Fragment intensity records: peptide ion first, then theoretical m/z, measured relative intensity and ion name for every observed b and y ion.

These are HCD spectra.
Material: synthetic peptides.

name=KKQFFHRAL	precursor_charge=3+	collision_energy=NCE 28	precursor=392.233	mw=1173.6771
|| m/z || Rel. Int. || Ion ||
|| 129.10 || 64 || b2(2+) ||
|| 132.10 || 15 || y1 ||
|| 248.65 || 15 || y4(2+) ||
|| 322.19 || 9 || y5(2+) ||
|| 359.24 || 13 || y3 ||
|| 395.72 || 9 || y6(2+) ||
|| 459.75 || 20 || y7(2+) ||
|| 496.30 || 60 || y4 ||
|| 522.30 || 10 || b8(2+) ||
|| 523.80 || 100 || y8(2+) ||
|| 643.37 || 20 || y5 ||
|| 790.44 || 18 || y6 ||

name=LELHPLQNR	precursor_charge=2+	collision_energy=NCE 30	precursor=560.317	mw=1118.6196
|| m/z || Rel. Int. || Ion ||
|| 175.12 || 2 || y1 ||
|| 243.13 || 13 || b2 ||
|| 289.16 || 1 || y2 ||
|| 356.22 || 1 || b3 ||
|| 382.71 || 22 || y6(2+) ||
|| 417.22 || 1 || y3 ||
|| 439.25 || 9 || y7(2+) ||
|| 493.28 || 14 || b4 ||
|| 503.78 || 5 || y8(2+) ||
|| 530.30 || 3 || y4 ||
|| 627.36 || 100 || y5 ||
|| 764.42 || 15 || y6 ||
|| 831.47 || 1 || b7 ||
|| 877.50 || 6 || y7 ||
|| 1006.54 || 1 || y8 ||

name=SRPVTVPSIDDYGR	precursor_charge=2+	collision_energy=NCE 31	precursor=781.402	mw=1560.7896
|| m/z || Rel. Int. || Ion ||
|| 175.12 || 11 || y1 ||
|| 232.14 || 2 || y2 ||
|| 244.14 || 48 || b2 ||
|| 395.20 || 100 || y3 ||
|| 440.26 || 1 || b4 ||
|| 461.72 || 1 || y8(2+) ||
|| 510.23 || 44 || y4 ||
|| 541.31 || 3 || b5 ||
|| 584.30 || 1 || b11(2+) ||
|| 625.26 || 3 || y5 ||
|| 640.38 || 16 || b6 ||
|| 659.84 || 5 || y12(2+) ||
|| 737.89 || 1 || y13(2+) ||
|| 824.46 || 4 || b8 ||
|| 922.43 || 40 || y8 ||
|| 937.55 || 4 || b9 ||
|| 1021.49 || 6 || y9 ||
|| 1052.57 || 31 || b10 ||
|| 1122.54 || 12 || y10 ||
|| 1167.60 || 68 || b11 ||
|| 1221.61 || 2 || y11 ||
|| 1318.66 || 75 || y12 ||
|| 1330.66 || 3 || b12 ||
|| 1387.69 || 5 || b13 ||

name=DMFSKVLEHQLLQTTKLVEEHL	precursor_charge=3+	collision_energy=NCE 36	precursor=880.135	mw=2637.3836
|| m/z || Rel. Int. || Ion ||
|| 132.10 || 26 || y1 ||
|| 247.07 || 63 || b2 ||
|| 269.16 || 100 || y2 ||
|| 394.14 || 39 || b3 ||
|| 398.20 || 30 || y3 ||
|| 481.18 || 22 || b4 ||
|| 527.25 || 27 || y4 ||
|| 535.30 || 12 || y9(2+) ||
|| 544.27 || 24 || b9(2+) ||
|| 608.29 || 81 || b10(2+) ||
|| 626.31 || 33 || y5 ||
|| 664.84 || 32 || b11(2+) ||
|| 708.34 || 28 || b6 ||
|| 721.38 || 31 || b12(2+) ||
|| 739.40 || 27 || y6 ||
|| 776.44 || 9 || y13(2+) ||
|| 785.41 || 19 || b13(2+) ||
|| 821.42 || 18 || b7 ||
|| 844.97 || 18 || y14(2+) ||
|| 867.49 || 27 || y7 ||
|| 909.49 || 20 || y15(2+) ||
|| 950.50 || 27 || b16(2+) ||
|| 966.03 || 21 || y16(2+) ||
|| 968.54 || 21 || y8 ||
|| 1015.57 || 21 || y17(2+) ||
|| 1069.59 || 28 || y9 ||
|| 1087.52 || 18 || b9 ||
|| 1185.62 || 17 || b20(2+) ||
|| 1196.67 || 12 || y20(2+) ||
|| 1197.65 || 25 || y10 ||
|| 1310.73 || 10 || y11 ||

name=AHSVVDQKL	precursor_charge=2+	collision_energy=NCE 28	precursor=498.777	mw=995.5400
|| m/z || Rel. Int. || Ion ||
|| 132.10 || 3 || y1 ||
|| 209.10 || 100 || b2 ||
|| 260.20 || 18 || y2 ||
|| 296.14 || 18 || b3 ||
|| 305.15 || 1 || b6(2+) ||
|| 369.18 || 1 || b7(2+) ||
|| 388.26 || 22 || y3 ||
|| 395.20 || 12 || b4 ||
|| 433.23 || 8 || b8(2+) ||
|| 463.26 || 25 || y8(2+) ||
|| 494.27 || 16 || b5 ||
|| 503.28 || 10 || y4 ||
|| 602.35 || 12 || y5 ||
|| 609.30 || 40 || b6 ||
|| 701.42 || 10 || y6 ||
|| 737.36 || 23 || b7 ||
|| 788.45 || 63 || y7 ||
|| 865.45 || 2 || b8 ||
|| 925.51 || 1 || y8 ||

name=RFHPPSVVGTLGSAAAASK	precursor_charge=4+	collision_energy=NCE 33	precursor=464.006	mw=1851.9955
|| m/z || Rel. Int. || Ion ||
|| 147.11 || 100 || y1 ||
|| 234.14 || 29 || y2 ||
|| 305.18 || 21 || y3 ||
|| 361.69 || 38 || b6(2+) ||
|| 376.22 || 35 || y4 ||
|| 411.22 || 63 || b7(2+) ||
|| 441.24 || 82 || b3 ||
|| 447.26 || 71 || y5 ||
|| 460.76 || 34 || b8(2+) ||
|| 489.27 || 50 || b9(2+) ||
|| 518.29 || 67 || y6 ||
|| 538.29 || 16 || b4 ||
|| 539.79 || 48 || b10(2+) ||
|| 605.33 || 37 || y7 ||
|| 624.85 || 13 || b12(2+) ||
|| 662.35 || 98 || y8 ||
|| 821.44 || 30 || b7 ||

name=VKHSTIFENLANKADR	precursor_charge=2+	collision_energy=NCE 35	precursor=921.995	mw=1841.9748
|| m/z || Rel. Int. || Ion ||
|| 175.12 || 47 || y1 ||
|| 228.17 || 18 || b2 ||
|| 290.15 || 4 || y2 ||
|| 361.18 || 11 || y3 ||
|| 365.23 || 19 || b3 ||
|| 452.26 || 7 || b4 ||
|| 489.28 || 12 || y4 ||
|| 553.31 || 8 || b5 ||
|| 589.30 || 4 || y10(2+) ||
|| 603.32 || 13 || y5 ||
|| 666.39 || 10 || b6 ||
|| 674.36 || 22 || y6 ||
|| 696.37 || 3 || y12(2+) ||
|| 739.88 || 8 || y13(2+) ||
|| 777.43 || 3 || b14(2+) ||
|| 787.44 || 14 || y7 ||
|| 808.41 || 67 || y14(2+) ||
|| 872.46 || 16 || y15(2+) ||
|| 901.48 || 41 || y8 ||
|| 942.50 || 5 || b8 ||
|| 1030.53 || 36 || y9 ||
|| 1169.63 || 3 || b10 ||
|| 1177.60 || 100 || y10 ||
|| 1240.67 || 2 || b11 ||
|| 1290.68 || 42 || y11 ||
|| 1391.73 || 52 || y12 ||
|| 1478.76 || 79 || y13 ||
|| 1615.82 || 11 || y14 ||
|| 1668.87 || 2 || b15 ||

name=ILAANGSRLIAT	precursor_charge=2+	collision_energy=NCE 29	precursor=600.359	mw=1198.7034
|| m/z || Rel. Int. || Ion ||
|| 120.07 || 12 || y1 ||
|| 191.10 || 19 || y2 ||
|| 227.18 || 89 || b2 ||
|| 298.21 || 38 || b3 ||
|| 304.19 || 1 || y3 ||
|| 369.25 || 6 || b4 ||
|| 392.23 || 19 || b8(2+) ||
|| 416.24 || 1 || y8(2+) ||
|| 417.27 || 1 || y4 ||
|| 448.77 || 21 || b9(2+) ||
|| 451.76 || 1 || y9(2+) ||
|| 483.29 || 2 || b5 ||
|| 487.27 || 1 || y10(2+) ||
|| 505.31 || 4 || b10(2+) ||
|| 540.83 || 3 || b11(2+) ||
|| 543.82 || 2 || y11(2+) ||
|| 573.37 || 2 || y5 ||
|| 660.40 || 5 || y6 ||
|| 717.43 || 22 || y7 ||
|| 783.45 || 20 || b8 ||
|| 831.47 || 39 || y8 ||
|| 896.53 || 20 || b9 ||
|| 902.51 || 39 || y9 ||
|| 973.54 || 100 || y10 ||
|| 1009.62 || 14 || b10 ||
|| 1080.65 || 4 || b11 ||
|| 1086.63 || 10 || y11 ||